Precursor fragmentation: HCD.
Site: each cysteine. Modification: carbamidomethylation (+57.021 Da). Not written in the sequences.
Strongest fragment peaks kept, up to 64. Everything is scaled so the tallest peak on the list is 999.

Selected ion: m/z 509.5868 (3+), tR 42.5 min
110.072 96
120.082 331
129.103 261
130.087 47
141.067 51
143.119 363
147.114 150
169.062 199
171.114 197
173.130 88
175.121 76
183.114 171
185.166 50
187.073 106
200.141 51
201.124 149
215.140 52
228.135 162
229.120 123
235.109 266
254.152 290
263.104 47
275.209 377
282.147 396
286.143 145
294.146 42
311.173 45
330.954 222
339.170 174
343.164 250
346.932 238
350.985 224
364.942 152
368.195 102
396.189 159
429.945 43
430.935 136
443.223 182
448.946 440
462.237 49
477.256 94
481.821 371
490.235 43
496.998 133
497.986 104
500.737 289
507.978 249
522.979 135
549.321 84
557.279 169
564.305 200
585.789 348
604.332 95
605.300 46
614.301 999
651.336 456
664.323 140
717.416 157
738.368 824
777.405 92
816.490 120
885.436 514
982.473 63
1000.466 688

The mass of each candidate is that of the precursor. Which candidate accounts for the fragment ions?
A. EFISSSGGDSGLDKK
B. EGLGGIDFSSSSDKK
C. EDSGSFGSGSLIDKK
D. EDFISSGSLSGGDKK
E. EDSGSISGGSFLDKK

Choose B, EGLGGIDFSSSSDKK.

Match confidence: confident
Interpreted peaks: 120.082 imm. F, 129.103 y1-H2O, 130.087 y1-NH3, 143.119 internal GL-CO, 147.114 y1, 169.062 b2-H2O, 171.114 internal GL, 187.073 b2, 201.124 internal ID-CO, 228.135 internal GLG, 229.120 internal ID, 235.109 internal FS, 263.104 internal DF, 275.209 y2, 282.147 b3-H2O, 286.143 internal GID, 339.170 b4-H2O, 343.164 internal GGID, 396.189 b5-H2O, 443.223 y8^2, 500.737 y9^2, 557.279 y10^2, 564.305 y5, 585.789 y11^2, 605.300 y12-H2O^2, 614.301 y12^2, 651.336 y6, 738.368 y7, 885.436 y8, 1000.466 y9